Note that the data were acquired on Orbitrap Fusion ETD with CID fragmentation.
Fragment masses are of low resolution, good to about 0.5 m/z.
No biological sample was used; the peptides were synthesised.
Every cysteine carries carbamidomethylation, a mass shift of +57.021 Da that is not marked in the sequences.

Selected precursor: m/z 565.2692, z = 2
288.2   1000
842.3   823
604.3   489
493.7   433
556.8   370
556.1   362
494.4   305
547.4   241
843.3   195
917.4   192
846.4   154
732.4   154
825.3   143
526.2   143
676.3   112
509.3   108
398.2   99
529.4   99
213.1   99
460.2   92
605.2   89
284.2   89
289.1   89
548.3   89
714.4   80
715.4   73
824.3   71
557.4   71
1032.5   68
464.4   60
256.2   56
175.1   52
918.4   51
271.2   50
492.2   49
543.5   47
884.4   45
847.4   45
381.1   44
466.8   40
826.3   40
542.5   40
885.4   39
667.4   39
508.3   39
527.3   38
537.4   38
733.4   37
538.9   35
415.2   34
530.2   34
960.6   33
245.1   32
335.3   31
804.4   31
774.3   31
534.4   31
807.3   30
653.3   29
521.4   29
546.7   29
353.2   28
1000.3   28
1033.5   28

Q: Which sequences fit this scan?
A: PDANQGSGDLR
Estimated confidence: secure

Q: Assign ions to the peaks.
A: y1 = 175.1 | b2 = 213.1 | a3 = 256.2 | y2-NH3 = 271.2 | b3 = 284.2 | y2 = 288.2 | b4-NH3 = 381.1 | b4 = 398.2 | y4 = 460.2 | b5-H2O = 508.3 | b5-NH3 = 509.3 | b5 = 526.2 | b5 13C = 527.3 | y5-H2O = 529.4 | y5 = 547.4 | y5 13C = 548.3 | prec-H2O^2 = 556.8 | y6 = 604.3 | y6 13C = 605.2 | b7-NH3 = 653.3 | y7-H2O = 714.4 | y7 = 732.4 | y7 13C = 733.4 | b9-H2O = 824.3 | b9-NH3 = 825.3 | b9-NH3 13C = 826.3 | b9 = 842.3 | b9 13C = 843.3 | y8 = 846.4 | y8 13C = 847.4 | y9 = 917.4 | y9 13C = 918.4 | y10 = 1032.5 | y10 13C = 1033.5

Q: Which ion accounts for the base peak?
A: m/z 288.2 = y2; the last 2 residues (LR), charge 1+.

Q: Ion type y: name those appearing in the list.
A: y1, y2, y4, y5, y6, y7, y8, y9 and y10.